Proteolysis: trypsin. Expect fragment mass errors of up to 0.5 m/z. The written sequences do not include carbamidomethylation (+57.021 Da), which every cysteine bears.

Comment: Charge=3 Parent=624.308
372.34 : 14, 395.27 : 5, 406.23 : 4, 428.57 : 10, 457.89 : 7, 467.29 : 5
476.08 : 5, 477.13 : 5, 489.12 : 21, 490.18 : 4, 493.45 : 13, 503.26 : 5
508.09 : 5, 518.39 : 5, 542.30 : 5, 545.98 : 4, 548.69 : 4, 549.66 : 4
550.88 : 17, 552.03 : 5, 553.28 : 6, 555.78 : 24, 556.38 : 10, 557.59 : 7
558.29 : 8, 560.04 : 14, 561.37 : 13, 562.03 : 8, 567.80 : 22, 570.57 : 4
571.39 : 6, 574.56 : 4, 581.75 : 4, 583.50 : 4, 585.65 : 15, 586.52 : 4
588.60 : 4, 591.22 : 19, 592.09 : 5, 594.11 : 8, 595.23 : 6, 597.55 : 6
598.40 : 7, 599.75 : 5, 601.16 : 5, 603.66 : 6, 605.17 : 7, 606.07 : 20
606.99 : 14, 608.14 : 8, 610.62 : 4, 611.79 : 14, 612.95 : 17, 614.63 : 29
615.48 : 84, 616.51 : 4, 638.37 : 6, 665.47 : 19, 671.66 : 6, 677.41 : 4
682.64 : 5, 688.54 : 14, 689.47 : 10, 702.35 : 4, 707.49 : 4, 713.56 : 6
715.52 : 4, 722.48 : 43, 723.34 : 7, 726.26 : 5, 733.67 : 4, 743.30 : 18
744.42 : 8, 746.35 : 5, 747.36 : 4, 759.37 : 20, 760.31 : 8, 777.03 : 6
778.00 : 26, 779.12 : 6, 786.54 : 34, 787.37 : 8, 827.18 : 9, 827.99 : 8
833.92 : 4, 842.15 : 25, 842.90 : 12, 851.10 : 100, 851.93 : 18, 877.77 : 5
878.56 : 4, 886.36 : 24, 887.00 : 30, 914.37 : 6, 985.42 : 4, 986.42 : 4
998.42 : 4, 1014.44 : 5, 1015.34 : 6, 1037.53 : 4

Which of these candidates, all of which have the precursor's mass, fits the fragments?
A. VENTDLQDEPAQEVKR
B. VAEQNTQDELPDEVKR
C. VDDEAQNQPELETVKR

Select B (VAEQNTQDELPDEVKR).

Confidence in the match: 0.99
Fragment matches: 851.10 -> y14^2+, 722.48 -> y12^2+, 786.54 -> y13^2+, 886.36 -> b8 or y15^2+, 555.78 -> b10-18^2+, 567.80 -> y14^3+, 665.47 -> y11^2+, 743.30 -> y6, 550.88 -> y9^2+, 372.34 -> y6^2+, 493.45 -> y8^2+, 744.42 -> y6 M+1, 1015.34 -> b9, 542.30 -> b5